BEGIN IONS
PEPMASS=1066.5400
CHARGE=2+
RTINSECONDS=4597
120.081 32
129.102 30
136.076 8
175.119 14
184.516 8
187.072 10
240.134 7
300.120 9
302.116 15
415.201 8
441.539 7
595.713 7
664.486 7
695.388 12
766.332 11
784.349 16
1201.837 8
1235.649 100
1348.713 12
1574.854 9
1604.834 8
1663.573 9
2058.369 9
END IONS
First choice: [Delta:H(2)C(2)]-M[Oxidation]QIMTHLPGAISDMIYIR - toss-up, 40%
Explained peaks: 136.076: imm(Y) | 175.119: y1 | 302.116: b2 | 415.201: b3 | 695.388: y5 | 766.332: b6-18 | 784.349: b6 | 1348.713: y12

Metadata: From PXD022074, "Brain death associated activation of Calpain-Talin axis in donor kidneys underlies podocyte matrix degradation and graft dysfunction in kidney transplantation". Source organism: Homo sapiens. The sample: run type: fraction series; material: kidney cortex biopsy, pooled; fraction: gel slice 17. The proteins underwent trypsin digestion. Spectra were acquired on Q Exactive HF.